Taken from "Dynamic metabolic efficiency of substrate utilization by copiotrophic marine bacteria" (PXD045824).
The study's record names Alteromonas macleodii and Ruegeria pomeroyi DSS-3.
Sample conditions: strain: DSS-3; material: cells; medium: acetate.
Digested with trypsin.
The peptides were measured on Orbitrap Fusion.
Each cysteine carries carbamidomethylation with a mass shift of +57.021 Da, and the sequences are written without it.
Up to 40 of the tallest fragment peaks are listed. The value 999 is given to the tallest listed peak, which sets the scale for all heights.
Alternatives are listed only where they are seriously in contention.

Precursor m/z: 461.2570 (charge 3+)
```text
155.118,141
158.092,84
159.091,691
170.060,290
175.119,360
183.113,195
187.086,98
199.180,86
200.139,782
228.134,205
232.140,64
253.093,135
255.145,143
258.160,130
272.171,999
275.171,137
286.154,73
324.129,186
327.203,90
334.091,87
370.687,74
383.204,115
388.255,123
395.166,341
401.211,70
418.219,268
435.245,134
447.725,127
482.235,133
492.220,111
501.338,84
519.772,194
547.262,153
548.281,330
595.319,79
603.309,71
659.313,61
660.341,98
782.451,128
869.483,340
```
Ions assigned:
m/z 159.09: imm W
m/z 200.14: a2
m/z 228.13: b2
m/z 275.17: y3
m/z 327.20: b3
m/z 388.26: y4
m/z 435.25: y9^2+
m/z 501.34: y5
m/z 519.77: y10-17^2+
m/z 782.45: y8
m/z 869.48: y9
Matches:
* NLVWSGSHLIGAK - high
Modified residues: none
Theoretical neutral mass: 1380.7514 Da
Precursor mass error: -1.6 ppm
Intensity explained: 36%
Backbone bonds with an ion: 7 of 12
Protein: Metallo-beta-lactamase family protein (SPO2038, Q5LRT6)
Taxon: Ruegeria pomeroyi
Precursor neutral mass: 1380.749 Da
Order not shown by the fragments: N1-L2, G6-H8, G11-K13